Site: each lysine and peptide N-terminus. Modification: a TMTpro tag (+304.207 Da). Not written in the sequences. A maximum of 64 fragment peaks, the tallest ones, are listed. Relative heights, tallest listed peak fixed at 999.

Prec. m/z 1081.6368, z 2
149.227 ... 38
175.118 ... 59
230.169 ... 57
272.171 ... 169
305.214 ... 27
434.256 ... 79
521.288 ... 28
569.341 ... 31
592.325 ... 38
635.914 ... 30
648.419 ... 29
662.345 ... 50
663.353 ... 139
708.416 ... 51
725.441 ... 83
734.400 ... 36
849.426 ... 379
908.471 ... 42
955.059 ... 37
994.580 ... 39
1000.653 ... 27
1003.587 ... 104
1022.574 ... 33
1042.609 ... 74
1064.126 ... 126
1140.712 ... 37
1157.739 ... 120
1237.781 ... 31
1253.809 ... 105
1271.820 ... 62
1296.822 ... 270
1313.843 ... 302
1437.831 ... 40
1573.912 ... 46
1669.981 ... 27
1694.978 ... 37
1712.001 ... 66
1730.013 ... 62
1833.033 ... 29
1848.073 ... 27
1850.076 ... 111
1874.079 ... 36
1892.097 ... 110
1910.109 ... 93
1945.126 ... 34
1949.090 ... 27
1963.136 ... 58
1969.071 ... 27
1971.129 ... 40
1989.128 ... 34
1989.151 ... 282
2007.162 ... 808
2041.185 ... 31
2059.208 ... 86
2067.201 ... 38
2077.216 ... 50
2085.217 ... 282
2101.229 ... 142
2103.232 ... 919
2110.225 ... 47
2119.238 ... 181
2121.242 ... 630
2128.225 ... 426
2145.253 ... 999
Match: ESAAADKRPTVRPR, secure
Mods: only the fixed ones
Chemical formula: C80[13C]14H162N26[15N]4O27
Share of listed intensity explained: 20%
Bonds covered: 8 of 13
Taxon: Mus musculus
Neutral mass: 2161.259 Da
Order not fixed by the main ion series: K7-R8, P9-R12
Assigned peaks: 175.118 is y1+, 272.171 is y2+, 305.214 is intact tag, 434.256 is b1+, 521.288 is b2+, 592.325 is b3+, 648.419 is y8-H2O++, 708.416 is y6-NH3+, 725.441 is y6+, 734.400 is b5+, 849.426 is b6+, 994.580 is b13++, 1296.822 is y8-NH3+, 1313.843 is y8+, 1437.831 is b8+, 1874.079 is b12-NH3+, 1971.129 is b13-NH3+

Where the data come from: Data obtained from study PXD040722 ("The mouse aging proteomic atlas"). This sample is of Mus musculus origin. Sample conditions: strain: C57BL/6J; genotype: wild type; mixed in run: ages 6, 15, 24 and 30 months. The protease here was trypsin. Note that the instrument was Orbitrap Fusion Lumos.